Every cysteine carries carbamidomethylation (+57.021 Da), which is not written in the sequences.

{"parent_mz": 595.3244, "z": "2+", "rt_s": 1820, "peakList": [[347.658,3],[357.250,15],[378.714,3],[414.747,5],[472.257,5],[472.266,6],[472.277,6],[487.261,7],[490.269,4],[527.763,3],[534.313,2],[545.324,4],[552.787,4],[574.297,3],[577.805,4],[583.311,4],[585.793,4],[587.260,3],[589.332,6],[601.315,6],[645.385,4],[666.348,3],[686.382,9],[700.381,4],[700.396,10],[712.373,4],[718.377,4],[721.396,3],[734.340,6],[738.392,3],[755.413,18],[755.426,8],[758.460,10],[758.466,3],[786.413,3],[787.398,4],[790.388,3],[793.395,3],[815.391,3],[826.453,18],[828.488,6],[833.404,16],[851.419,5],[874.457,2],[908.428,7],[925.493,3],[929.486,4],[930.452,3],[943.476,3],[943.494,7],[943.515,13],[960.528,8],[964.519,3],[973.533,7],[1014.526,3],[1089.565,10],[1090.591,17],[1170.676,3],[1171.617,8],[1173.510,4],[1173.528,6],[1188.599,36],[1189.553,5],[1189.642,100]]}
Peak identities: 357.250: y3, 472.277: y4, 601.315: y5, 700.381: y6, 828.488: y7, 414.747: y7++, 943.515: y8, 472.257: y8++, 1090.591: y9, 490.269: b4, 589.332: b5, 718.377: b6, 833.404: b7, 930.452: b8, 583.311: y5-H2O, 925.493: y8-H2O, 815.391: b7-H2O, 1189.642: p
ID: VFDKVEDPIK
Reliability: 99%
Calculated mass: 1188.6390 Da | Matched intensity: 44% | Bond coverage: 8 of 9 | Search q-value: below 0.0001

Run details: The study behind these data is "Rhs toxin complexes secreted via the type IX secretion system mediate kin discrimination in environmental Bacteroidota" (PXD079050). Derived from Chryseobacterium nematophagum. Digestion was done with trypsin. Acquisition was done on timsTOF HT.